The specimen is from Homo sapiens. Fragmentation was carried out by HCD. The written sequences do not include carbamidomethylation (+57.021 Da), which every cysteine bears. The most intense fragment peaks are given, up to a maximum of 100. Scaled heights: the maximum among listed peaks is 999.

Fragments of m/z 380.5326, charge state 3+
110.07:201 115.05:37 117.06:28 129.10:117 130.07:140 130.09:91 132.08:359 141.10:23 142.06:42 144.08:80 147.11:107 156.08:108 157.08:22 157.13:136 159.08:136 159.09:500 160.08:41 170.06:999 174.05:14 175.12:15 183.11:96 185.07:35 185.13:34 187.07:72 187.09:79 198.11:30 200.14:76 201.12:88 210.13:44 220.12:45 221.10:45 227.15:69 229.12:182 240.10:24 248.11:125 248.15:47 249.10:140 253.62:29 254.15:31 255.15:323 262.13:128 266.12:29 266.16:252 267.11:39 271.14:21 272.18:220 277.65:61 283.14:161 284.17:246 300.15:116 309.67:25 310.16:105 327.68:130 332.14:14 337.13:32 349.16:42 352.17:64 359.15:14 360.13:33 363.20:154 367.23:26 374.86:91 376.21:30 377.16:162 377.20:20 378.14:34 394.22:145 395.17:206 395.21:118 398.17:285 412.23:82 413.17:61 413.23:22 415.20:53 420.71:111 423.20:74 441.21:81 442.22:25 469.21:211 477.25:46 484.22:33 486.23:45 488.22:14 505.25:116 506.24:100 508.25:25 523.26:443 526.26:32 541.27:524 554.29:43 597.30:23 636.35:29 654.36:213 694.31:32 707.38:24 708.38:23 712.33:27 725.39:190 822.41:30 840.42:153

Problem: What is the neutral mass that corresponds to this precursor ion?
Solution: The expression (m/z − 1.00728) × 3 evaluates to 1138.576 Da.

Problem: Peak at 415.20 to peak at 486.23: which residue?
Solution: The interval measures 71.03 and matches alanine (A), residue mass 71.04.

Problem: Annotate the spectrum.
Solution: 110.07 (Imm-H), 129.10 (y1-H2O), 130.09 (y1-NH3), 147.11 (y1), 159.09 (Imm-W), 198.11 (y3-NH3++), 262.13 (y4-H2O++), 266.16 (y2-H2O), 271.14 (y4++), 272.18 (a2), 284.17 (y2), 327.68 (y5++), 363.20 (y6++), 374.86 (precursor-NH3+++), 377.16 (internal EQH-H2O), 394.22 (y3-H2O), 395.17 (internal EQH), 395.21 (y3-NH3), 412.23 (y3), 415.20 (b3), 420.71 (y7++), 477.25 (y8++), 486.23 (b4), 508.25 (internal IEQH), 523.26 (y4-H2O), 541.27 (y4), 636.35 (y5-H2O), 654.36 (y5), 707.38 (y6-H2O), 725.39 (y6), 822.41 (y7-H2O), 840.42 (y7)

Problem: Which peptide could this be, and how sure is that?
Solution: WIDAIEQHK
Probability correct: 99%

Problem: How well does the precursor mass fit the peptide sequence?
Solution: Calculated m/z 380.5330 implies an error of -1.0 ppm.

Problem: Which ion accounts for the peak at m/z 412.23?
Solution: m/z: 412.23 | Ion: y3 | Description: the last 3 residues (QHK), charge 1+

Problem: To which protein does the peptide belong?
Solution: Ceramide transfer protein (CERT1, Q9Y5P4), residues 108 to 116.